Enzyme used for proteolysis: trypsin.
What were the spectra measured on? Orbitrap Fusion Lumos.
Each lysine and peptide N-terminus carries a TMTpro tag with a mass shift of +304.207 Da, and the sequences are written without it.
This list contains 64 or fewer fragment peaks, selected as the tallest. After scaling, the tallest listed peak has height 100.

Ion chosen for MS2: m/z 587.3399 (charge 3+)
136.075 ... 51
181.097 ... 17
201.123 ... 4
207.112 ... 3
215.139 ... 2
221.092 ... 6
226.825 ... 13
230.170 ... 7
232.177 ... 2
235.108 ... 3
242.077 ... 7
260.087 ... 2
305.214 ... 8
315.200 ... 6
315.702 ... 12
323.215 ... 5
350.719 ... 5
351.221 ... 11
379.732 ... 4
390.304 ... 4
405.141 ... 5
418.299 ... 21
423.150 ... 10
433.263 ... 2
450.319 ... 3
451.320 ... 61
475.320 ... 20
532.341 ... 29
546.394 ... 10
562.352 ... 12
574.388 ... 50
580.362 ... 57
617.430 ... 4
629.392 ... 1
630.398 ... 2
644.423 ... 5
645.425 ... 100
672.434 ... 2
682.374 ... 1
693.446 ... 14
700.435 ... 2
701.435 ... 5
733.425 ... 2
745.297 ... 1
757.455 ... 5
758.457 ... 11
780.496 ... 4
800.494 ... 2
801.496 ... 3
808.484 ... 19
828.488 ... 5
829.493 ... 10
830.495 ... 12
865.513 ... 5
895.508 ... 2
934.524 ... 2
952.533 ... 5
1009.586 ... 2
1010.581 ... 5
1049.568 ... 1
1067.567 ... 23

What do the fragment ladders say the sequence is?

The precursor, m/z 587.3399 with charge state 3+, has neutral mass 1758.998 Da.

Stepping through the y ions from the C-terminus, beginning from water plus a proton (19.018):
y1 451.320: +432.302 = K(+304.21)
y2 580.362: +129.042 = E
y3 693.446: +113.084 = L/I
y5 895.508: +202.062 = a mass that would fit A + M, or C + V, or D + S
Spacing between the final y ion and MH+: 864.50 = residues not identified by this step

b series, read from the N-terminus, beginning at a proton (1.007):
b1 418.299: +417.292 = L/I with the terminal +304.21
b2 475.320: +57.021 = G
b3 574.388: +99.068 = V
b4 645.425: +71.037 = A
b5 808.484: +163.059 = Y
b6 865.513: +57.029 = G
b8 1067.567: +202.054 = a mass that would fit D + S
Last b ion to whole peptide (MH+, less water): 674.43 = residues not identified by this step

From these steps alone: LGVAYG[202.054]LEK. Each L may be isoleucine.

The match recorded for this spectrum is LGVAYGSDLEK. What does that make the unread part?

The gap of 202.054 is SD, calculated 202.059.
The peptide's calculated mass is 1759.001 Da.

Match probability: 99%
Peak assignments:
y1: 451.320
y2: 580.362
y3: 693.446
y5: 895.508
b1: 418.299
b2: 475.320
b3: 574.388
b4: 645.425
b5: 808.484
b6: 865.513
b8: 1067.567
y2-H2O: 562.352
b7-H2O: 934.524
a1: 390.304
a3: 546.394
a4: 617.430
a5: 780.496
internal AY-CO: 207.112
internal YG: 221.092
internal AY: 235.108
internal GSD-H2O: 242.077
internal GSD: 260.087
internal YGSD: 423.150
Imm-Y: 136.075
whole tag: 305.214